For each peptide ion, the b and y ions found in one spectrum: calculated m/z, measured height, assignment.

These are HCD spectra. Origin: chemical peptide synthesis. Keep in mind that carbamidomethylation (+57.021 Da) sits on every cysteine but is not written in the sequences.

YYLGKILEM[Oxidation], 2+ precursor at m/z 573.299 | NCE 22
'166.053': 0.140 [y1+]; '295.096': 0.100 [y2+]; '327.134': 1.000 [b2+]; '408.180': 0.040 [y3+]; '410.236': 0.060 [y7++]; '440.218': 0.140 [b3+]; '491.768': 0.060 [y8++]; '497.239': 0.010 [b4+]
'521.264': 0.030 [y4+]; '625.334': 0.010 [b5+]; '649.359': 0.030 [y5+]; '706.380': 0.440 [y6+]; '738.419': 0.030 [b6+]; '819.464': 0.890 [y7+]; '851.503': 0.060 [b7+]; '980.545': 0.060 [b8+]
'982.528': 0.070 [y8+]

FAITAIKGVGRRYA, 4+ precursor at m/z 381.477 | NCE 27
'219.113': 0.040 [b2+]; '364.221': 0.030 [y10+++]; '389.720': 0.060 [y7++]; '397.903': 0.170 [y11+++]; '435.598': 0.110 [y12+++]; '453.767': 0.130 [y8++]; '459.277': 0.070 [y13+++]; '510.309': 0.150 [y9++]
'545.828': 0.330 [y10++]; '596.352': 1.000 [y11++]; '652.893': 0.030 [y12++]

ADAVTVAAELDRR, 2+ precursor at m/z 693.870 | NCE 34
'175.119': 0.350 [y1+]; '187.071': 0.160 [b2+]; '258.108': 0.660 [b3+]; '331.220': 0.640 [y2+]; '357.177': 0.110 [b4+]; '380.209': 0.020 [y6++]; '415.728': 0.060 [y7++]; '446.247': 0.020 [y3+]
'458.225': 0.130 [b5+]; '465.262': 0.070 [y8++]; '515.786': 0.140 [y9++]; '557.293': 0.040 [b6+]; '559.331': 0.060 [y4+]; '565.320': 0.090 [y10++]; '600.838': 1.000 [y11++]; '628.330': 0.060 [b7+]
'658.352': 0.050 [y12++]; '688.374': 0.040 [y5+]; '699.367': 0.030 [b8+]; '759.411': 0.070 [y6+]; '828.410': 0.010 [b9+]; '830.448': 0.110 [y7+]; '929.516': 0.060 [y8+]; '1030.564': 0.100 [y9+]
'1056.521': 0.020 [b11+]; '1212.622': 0.050 [b12+]